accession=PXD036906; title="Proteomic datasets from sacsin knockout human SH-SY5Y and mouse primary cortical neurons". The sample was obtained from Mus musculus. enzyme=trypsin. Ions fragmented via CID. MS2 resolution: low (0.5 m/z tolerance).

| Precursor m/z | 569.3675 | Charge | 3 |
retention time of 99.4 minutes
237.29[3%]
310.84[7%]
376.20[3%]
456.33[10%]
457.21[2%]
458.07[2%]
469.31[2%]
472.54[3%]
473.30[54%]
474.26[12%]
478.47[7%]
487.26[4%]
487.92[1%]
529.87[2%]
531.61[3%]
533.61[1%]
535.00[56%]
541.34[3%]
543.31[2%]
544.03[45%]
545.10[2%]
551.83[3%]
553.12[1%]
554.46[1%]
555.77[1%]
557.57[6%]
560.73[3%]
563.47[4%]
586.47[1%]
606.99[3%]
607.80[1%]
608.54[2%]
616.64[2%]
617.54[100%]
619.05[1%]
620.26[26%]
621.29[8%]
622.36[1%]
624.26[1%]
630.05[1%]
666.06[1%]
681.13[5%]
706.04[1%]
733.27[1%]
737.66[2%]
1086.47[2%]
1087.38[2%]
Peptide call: [TMT6plex]-LITITTTLFPK[TMT6plex]
Certainty: confident, 99%
Mods: a TMT 6/10/11-plex tag on the N-terminus and a TMT 6/10/11-plex tag on K11 | Molecular formula: C76[13C]8H142N14[15N]2O20 | Theoretical neutral mass: 1705.0795 Da | Error: +0.7 ppm | Share of listed intensity explained: 84% | Source protein: Protein furry homolog (Fry, E9Q8I9) | Position in protein: 430-440
Explained peaks: y(1) = 376.20, y(2) = 473.30, y(2)^2 = 237.29, y(3) = 620.26, y(3)^2 = 310.84, b(2) = 456.33, b(7)^2 = 487.26, b(8)^2 = 544.03, b(9)^2 = 617.54, b(7)-H2O^2 = 478.47, b(8)-H2O^2 = 535.00, p-H2O^3 = 563.47, b(2)+i = 457.21, y(2)+i = 474.26, y(3)+i = 621.29